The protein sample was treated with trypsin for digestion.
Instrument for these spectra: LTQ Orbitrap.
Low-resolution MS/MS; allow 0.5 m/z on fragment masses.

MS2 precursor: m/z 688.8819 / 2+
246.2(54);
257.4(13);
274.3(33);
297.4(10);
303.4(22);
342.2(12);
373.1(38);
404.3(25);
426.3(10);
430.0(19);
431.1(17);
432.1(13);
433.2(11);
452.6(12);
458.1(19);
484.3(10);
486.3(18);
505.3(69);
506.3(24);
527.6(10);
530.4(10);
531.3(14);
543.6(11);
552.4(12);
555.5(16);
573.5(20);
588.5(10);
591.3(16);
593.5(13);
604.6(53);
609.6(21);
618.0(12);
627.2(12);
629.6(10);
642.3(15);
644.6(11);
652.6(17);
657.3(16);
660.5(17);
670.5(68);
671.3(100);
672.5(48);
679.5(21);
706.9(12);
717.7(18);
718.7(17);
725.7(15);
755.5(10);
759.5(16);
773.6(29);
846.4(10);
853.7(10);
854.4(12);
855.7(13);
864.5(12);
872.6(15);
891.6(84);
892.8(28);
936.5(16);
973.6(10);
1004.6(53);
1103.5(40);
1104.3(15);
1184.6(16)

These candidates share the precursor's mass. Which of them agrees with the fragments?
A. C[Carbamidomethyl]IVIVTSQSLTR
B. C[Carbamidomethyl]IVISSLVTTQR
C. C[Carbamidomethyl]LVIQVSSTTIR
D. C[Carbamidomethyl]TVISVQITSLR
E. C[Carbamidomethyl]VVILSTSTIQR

(B)

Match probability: 99%
Marked peaks:
ion	m/z
y8+	891.6
y4+	505.3
a2+	246.2
y9+	1004.6
y5+	604.6
y10+	1103.5
b3+	373.1
b2+	274.3
b7+	773.6
y8+ isotope	892.8
y3+	404.3
y4+ isotope	506.3
y2+	303.4
b5+	573.5
y6+	717.7
b4+	486.3
b6+	660.5
b5-H2O+	555.5
b8+	872.6
b7-H2O+	755.5
b9+	973.6